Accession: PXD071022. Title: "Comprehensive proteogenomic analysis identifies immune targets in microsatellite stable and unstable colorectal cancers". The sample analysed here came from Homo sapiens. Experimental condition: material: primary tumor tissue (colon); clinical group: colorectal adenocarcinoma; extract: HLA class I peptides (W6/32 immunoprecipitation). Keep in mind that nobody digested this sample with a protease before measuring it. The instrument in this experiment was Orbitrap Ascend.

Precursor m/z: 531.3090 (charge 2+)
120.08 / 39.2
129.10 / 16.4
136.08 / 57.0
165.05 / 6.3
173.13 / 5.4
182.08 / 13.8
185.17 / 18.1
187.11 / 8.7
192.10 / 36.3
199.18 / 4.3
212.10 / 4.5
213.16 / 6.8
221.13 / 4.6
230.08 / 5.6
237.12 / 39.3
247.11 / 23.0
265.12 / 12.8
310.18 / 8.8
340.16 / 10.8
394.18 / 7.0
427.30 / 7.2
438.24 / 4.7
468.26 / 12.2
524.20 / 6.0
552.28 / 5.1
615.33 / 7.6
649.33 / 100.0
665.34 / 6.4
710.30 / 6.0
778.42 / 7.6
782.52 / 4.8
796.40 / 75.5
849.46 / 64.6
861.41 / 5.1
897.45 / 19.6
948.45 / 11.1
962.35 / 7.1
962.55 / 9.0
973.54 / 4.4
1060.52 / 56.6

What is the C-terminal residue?
Phenylalanine, i.e. F.

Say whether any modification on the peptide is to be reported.
No.

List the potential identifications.
* VLAIRQQSF, almost certain, 98%

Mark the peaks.
y(5): 665.34
y(6) +I: 778.42
y(7) +A: 849.46
y(8) +L: 962.55
b(2) +VL: 213.16
a(2): 185.17
imm F: 120.08
Further peaks fit a co-eluting peptide: YTFPNGAKY (2+, m/z 530.76): y(1) 182.08, b(2) 265.12, y(2) 310.18, y(4) 438.24, y(5) 552.28, y(6) 649.33, y(7) 796.40, y(8) 897.45